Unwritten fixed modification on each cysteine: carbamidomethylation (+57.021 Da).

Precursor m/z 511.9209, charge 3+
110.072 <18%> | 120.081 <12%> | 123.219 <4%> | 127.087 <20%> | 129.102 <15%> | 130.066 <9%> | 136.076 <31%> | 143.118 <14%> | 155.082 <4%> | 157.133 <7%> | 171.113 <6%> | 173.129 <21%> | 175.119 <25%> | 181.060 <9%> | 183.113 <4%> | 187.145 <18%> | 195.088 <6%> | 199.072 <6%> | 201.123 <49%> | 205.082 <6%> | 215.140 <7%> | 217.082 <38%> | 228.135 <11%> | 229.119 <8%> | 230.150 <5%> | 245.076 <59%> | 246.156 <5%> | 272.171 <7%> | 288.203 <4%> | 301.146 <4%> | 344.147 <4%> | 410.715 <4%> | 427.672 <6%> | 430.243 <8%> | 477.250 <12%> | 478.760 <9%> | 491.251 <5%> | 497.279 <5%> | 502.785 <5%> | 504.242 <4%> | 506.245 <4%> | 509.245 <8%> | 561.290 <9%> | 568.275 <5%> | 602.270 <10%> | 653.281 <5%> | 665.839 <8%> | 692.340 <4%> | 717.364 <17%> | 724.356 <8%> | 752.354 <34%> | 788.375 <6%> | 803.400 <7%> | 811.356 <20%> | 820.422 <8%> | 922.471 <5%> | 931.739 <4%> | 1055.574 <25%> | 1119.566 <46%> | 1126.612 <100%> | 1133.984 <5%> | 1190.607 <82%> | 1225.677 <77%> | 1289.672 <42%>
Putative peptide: DEVAVM[+15.9949]RPPAYNR
Estimated confidence: 95%
Molecular formula: C65H104N20O21S
Calculated monoisotopic mass: 1532.7406 Da
Mass error: +0.2 ppm
Matched intensity: 54%
Bond coverage: 6 of 12
Stretches of unproven order: D1-E2, V5-R7, A10-N12
Fragment assignments:
  175.119 y1
  717.364 y6
  1119.566 y9
  1190.607 y10
  1289.672 y11
  245.076 b2
  344.147 b3
  506.245 b9 2+
  1055.574 y9-CH4SO
  1126.612 y10-CH4SO
  1225.677 y11-CH4SO
  217.082 a2
  136.076 immonium Y

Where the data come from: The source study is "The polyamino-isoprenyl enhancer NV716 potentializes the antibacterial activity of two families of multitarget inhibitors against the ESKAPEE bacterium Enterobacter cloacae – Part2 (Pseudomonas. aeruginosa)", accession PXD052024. Derived from Pseudomonas aeruginosa BWHPSA046. Target proteins of the cyclophostin/cyclipostin analog inhibitor probe CyC32yne were captured from a total lysate of Pseudomonas aeruginosa PAO1 by click-chemistry activity-based protein profiling. Probe-treated lysate was compared with a DMSO control lysate by label-free proteomics. Experimental condition: strain: PAO1; material: total cell lysate; extract: streptavidin enrichment of desthiobiotin-clicked proteins. Proteins were subjected to digestion with trypsin. Tandem mass spectra were obtained on Q Exactive Plus. Processing: isotope clusters collapsed and converted to charge 1; other peaks left as measured.